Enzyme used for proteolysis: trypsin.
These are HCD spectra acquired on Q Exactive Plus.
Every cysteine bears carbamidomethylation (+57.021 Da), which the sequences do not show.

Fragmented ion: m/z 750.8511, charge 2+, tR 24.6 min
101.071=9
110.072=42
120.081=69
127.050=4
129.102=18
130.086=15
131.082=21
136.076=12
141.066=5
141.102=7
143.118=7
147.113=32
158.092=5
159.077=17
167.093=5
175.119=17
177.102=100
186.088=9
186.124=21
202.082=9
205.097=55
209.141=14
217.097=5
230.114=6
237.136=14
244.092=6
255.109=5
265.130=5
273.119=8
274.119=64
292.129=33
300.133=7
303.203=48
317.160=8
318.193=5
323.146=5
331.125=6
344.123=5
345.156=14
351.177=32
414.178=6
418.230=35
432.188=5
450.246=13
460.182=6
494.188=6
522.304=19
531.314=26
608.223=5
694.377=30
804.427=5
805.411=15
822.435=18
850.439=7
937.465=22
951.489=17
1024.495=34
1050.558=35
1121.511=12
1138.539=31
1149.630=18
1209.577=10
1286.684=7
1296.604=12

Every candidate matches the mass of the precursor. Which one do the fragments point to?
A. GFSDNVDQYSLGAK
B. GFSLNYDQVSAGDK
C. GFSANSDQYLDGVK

It's C: GFSANSDQYLDGVK. Compare the matched b and y ions: 5 for A, 5 for B and 13 for C.

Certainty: 0.99
Fragment matches:
101.071	imm Q
120.081	imm F
129.102	y1-H2O
130.086	y1-NH3
131.082	int. SA-CO
136.076	imm Y
141.066	int. SA-H2O
147.113	y1
158.092	int. AN-CO
159.077	int. SA
177.102	a2
186.088	int. AN
202.082	int. NS
205.097	b2
244.092	int. DQ
255.109	int. SAN-H2O
273.119	int. SAN
274.119	b3-H2O
292.129	b3
303.203	y3
331.125	int. SDQ
345.156	b4-H2O
418.230	y4
460.182	b5-NH3
494.188	int. SDQY
531.314	y5
694.377	y6
804.427	y7-H2O
805.411	y7-NH3
822.435	y7
937.465	y8
1024.495	y9
1121.511	y10-NH3
1138.539	y10
1209.577	y11
1296.604	y12